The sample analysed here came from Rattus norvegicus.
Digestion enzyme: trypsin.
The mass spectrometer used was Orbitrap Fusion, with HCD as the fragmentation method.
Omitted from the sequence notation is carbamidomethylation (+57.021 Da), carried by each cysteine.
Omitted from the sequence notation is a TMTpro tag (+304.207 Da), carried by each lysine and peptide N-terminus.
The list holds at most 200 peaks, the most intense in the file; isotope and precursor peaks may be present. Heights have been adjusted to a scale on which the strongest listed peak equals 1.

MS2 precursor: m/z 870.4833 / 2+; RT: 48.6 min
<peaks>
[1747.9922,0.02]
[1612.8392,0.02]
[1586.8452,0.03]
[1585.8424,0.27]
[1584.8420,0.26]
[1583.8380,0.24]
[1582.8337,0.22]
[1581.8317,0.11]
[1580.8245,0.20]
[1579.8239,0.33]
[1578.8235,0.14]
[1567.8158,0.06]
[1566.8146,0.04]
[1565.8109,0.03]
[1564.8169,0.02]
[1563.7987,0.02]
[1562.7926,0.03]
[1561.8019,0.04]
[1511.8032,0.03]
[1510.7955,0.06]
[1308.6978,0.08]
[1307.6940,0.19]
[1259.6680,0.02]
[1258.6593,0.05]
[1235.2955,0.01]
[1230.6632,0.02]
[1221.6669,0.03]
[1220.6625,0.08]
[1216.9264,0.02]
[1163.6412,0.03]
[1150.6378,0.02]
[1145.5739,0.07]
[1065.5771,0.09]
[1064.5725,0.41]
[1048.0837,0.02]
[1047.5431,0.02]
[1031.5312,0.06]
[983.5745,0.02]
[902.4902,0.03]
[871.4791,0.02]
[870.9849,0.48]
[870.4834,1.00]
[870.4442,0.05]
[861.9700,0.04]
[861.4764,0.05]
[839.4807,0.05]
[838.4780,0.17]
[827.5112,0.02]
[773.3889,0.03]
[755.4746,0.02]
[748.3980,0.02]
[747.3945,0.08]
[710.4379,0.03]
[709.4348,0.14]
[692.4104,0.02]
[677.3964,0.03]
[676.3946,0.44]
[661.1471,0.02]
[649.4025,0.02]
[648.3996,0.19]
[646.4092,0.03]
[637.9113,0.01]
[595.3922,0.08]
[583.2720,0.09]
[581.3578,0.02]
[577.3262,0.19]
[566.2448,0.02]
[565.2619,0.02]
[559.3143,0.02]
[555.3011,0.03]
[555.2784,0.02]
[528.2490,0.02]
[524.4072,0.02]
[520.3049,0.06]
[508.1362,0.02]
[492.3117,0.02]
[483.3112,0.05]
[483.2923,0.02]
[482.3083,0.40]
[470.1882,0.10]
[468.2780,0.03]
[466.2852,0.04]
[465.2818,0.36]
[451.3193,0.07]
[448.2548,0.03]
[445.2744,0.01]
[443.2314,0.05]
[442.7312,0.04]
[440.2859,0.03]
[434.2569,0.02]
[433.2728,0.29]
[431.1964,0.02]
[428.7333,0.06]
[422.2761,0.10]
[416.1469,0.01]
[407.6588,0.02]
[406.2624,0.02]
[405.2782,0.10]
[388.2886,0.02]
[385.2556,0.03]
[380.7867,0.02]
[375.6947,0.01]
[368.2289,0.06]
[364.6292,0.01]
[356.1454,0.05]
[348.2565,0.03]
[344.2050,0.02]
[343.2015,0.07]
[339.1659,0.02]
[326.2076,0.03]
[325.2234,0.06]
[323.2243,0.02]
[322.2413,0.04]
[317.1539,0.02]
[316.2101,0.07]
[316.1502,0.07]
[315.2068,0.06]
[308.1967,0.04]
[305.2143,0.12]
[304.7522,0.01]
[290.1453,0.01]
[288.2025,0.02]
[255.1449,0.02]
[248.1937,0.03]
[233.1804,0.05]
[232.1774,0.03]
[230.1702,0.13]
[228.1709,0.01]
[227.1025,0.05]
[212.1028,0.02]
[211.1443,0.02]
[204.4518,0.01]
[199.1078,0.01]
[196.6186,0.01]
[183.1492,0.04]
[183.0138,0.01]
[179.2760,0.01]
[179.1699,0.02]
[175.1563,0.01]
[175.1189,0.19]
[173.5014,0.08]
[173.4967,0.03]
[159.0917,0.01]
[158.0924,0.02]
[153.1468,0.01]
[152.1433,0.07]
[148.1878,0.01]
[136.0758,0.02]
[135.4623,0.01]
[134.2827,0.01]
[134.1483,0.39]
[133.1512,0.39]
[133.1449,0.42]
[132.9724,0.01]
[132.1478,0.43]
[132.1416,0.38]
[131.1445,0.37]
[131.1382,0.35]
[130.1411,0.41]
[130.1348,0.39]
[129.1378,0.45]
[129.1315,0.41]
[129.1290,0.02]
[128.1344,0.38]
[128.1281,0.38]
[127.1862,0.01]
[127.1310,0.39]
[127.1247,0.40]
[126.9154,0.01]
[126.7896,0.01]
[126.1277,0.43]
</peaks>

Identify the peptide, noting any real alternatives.
  QSGVPEENLPPIR (0.99)

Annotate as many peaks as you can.
126.1277: reporter, 127.1247: reporter, 127.1310: reporter, 128.1281: reporter, 128.1344: reporter, 129.1290: reporter, 129.1315: reporter, 129.1378: reporter, 130.1348: reporter, 130.1411: reporter, 131.1382: reporter, 131.1445: reporter, 132.1416: reporter, 132.1478: reporter, 133.1449: reporter, 133.1512: reporter, 134.1483: reporter, 158.0924: y1-NH3, 175.1189: y1, 183.1492: internal LP-CO, 199.1078: internal PE-CO, 211.1443: internal LP, 227.1025: internal PE, 288.2025: y2, 305.2143: intact tag, 308.1967: internal LPP, 356.1454: internal PEE, 368.2289: y3-NH3, 385.2556: y3, 405.2782: a1, 433.2728: b1, 465.2818: y4-NH3, 466.2852: y4-NH3 13C, 470.1882: internal PEEN, 482.3083: y4, 483.3112: y4 13C, 492.3117: a2, 520.3049: b2, 559.3143: b3-H2O, 577.3262: b3, 583.2720: internal PEENL, 595.3922: y5, 648.3996: a4, 649.4025: a4 13C, 676.3946: b4, 677.3964: b4 13C, 692.4104: y6-NH3, 709.4348: y6, 710.4379: y6 13C, 838.4780: y7, 839.4807: y7 13C, 861.4764: parent-H2O++, 870.4834: parent++, 870.9849: parent++ 13C, 871.4791: parent++ 13C2, 902.4902: b6, 1031.5312: b7, 1047.5431: y9-NH3, 1064.5725: y9, 1065.5771: y9 13C, 1145.5739: b8, 1163.6412: y10, 1220.6625: y11, 1221.6669: y11 13C, 1230.6632: a9, 1258.6593: b9, 1259.6680: b9 13C, 1307.6940: y12, 1308.6978: y12 13C

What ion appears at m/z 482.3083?
It is y4 at m/z 482.3083: the last 4 residues (PPIR), charge 1+.

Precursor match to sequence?
With a calculated m/z of 870.4842, the error comes to -1.0 ppm.

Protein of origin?
RNA polymerase II-associated protein 3 (Rpap3, Q68FQ7), residues 45 to 57.